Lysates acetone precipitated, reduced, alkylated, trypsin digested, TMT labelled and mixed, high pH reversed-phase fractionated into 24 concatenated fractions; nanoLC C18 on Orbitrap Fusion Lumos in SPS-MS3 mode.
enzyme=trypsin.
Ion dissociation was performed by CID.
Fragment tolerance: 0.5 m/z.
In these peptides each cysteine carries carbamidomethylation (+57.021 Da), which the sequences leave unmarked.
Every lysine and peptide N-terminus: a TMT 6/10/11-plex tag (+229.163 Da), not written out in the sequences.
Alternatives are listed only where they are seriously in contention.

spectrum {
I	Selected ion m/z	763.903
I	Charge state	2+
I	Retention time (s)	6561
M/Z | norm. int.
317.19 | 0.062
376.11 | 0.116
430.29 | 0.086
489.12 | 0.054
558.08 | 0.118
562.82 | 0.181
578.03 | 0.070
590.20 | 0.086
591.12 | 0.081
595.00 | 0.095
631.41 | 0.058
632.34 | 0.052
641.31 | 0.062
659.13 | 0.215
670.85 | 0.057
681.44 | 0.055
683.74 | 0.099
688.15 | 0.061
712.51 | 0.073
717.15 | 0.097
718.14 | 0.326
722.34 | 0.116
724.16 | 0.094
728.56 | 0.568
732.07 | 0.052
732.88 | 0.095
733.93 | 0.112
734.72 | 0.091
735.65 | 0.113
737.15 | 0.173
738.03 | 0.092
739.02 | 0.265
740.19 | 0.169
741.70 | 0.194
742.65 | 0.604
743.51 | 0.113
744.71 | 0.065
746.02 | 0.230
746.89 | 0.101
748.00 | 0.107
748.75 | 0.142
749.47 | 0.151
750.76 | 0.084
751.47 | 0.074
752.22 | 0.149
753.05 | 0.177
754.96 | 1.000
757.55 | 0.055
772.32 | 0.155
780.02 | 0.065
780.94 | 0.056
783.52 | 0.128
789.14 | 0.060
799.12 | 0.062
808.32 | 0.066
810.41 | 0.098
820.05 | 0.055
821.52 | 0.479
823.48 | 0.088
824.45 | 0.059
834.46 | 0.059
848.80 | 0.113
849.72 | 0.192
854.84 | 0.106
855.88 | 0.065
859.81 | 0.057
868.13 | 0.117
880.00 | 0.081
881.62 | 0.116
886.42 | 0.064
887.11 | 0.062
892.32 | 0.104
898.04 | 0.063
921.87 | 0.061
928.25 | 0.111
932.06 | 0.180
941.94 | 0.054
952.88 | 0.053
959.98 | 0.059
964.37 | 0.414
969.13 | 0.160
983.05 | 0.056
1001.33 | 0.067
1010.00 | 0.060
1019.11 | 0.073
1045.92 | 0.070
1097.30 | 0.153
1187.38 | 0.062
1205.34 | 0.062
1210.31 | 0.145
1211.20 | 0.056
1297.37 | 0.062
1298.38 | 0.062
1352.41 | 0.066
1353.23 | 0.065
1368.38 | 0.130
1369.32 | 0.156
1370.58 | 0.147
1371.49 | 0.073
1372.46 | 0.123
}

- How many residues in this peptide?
  A total of 10 residues.

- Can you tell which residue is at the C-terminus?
  Arginine, symbol R.

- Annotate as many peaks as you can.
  {"558.08": "b_3+", "578.03": "y_4-NH3+", "595.00": "y_4+", "641.31": "b_4-H2O+", "659.13": "b_4+", "737.15": "y_5-H2O+", "738.03": "y_5-H2O+ iso1", "772.32": "b_5+", "868.13": "y_6+", "932.06": "b_6+", "969.13": "y_7+", "1001.33": "b_7-H2O+", "1019.11": "b_7+", "1097.30": "y_8+", "1187.38": "b_8-H2O+", "1205.34": "b_8+", "1210.31": "y_9+", "1211.20": "y_9+ iso1", "1352.41": "b_9+", "1353.23": "b_9+ iso1"}

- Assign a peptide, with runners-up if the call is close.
  - SLQTICSWFR (99%)